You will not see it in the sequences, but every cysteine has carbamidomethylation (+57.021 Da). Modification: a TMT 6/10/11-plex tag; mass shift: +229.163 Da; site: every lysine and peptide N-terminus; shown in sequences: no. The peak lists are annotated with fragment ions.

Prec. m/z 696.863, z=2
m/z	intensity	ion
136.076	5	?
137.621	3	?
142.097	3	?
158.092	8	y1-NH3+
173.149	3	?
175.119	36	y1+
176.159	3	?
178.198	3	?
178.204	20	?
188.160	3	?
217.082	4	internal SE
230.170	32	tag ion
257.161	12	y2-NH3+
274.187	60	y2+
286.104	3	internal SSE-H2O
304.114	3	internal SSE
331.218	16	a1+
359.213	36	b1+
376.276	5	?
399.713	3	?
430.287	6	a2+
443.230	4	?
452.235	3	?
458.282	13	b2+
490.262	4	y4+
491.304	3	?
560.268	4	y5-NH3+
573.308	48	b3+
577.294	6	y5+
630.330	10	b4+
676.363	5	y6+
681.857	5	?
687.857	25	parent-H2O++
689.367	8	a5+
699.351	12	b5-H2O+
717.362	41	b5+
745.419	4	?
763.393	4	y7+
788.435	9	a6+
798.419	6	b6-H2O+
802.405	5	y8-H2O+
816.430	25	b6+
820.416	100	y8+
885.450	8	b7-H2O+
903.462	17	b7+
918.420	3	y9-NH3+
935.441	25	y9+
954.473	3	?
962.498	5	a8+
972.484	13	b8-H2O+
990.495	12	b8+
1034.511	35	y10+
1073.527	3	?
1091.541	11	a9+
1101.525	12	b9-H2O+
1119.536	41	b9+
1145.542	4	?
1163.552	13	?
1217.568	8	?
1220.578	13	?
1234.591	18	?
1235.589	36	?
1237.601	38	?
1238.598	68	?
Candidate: EVDGSVSSEVR 0.99
Intensity explained: 73%
Bond coverage: 10 of 10
Species: Mus musculus
Order not shown by the fragments: none

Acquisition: This one is from Mus musculus. Sample conditions: run type: fraction series; material: liver; genotype: Hlcs floxed; time: 24 h fasted; tmt mix: eGFP-injected control and iCre-injected Hlcs liver knockout; fraction: 15. Cleavage enzyme: trypsin. Spectra from Orbitrap Fusion Lumos, fragmentation method HCD.